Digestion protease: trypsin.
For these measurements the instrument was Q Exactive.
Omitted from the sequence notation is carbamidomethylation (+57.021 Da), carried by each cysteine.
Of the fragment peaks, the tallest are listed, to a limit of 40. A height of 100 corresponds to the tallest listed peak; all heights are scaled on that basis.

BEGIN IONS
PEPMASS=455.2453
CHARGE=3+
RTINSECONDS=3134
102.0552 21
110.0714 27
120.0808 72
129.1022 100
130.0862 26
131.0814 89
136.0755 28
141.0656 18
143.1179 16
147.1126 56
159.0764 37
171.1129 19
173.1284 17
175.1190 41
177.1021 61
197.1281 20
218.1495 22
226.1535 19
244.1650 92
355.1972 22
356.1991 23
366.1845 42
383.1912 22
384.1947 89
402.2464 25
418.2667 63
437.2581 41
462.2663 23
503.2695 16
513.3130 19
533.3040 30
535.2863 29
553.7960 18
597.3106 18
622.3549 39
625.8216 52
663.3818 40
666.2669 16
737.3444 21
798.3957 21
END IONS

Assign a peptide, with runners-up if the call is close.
{"IGSTDNIKYQPK": "99%"}

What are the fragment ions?
y1 = 147.11; y2 = 244.17; y4 = 535.29; y5 = 663.38; y8++ = 503.27; y9++ = 553.80; y10++ = 597.31; y11++ = 625.82; b2 = 171.11; y1-H2O = 129.10; y1-NH3 = 130.09; y2-H2O = 226.15; y3-NH3 = 355.20; a2 = 143.12; int(IKYQ) = 533.30; imm(Y) = 136.08

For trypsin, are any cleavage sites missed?
1 skipped, after K8.

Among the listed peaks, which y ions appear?
y1, y2, y4, y5, y8, y9, y10 and y11.

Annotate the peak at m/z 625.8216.
m/z: 625.8216 | Ion: y11++ | Description: the last 11 residues (GSTDNIKYQPK), charge 2+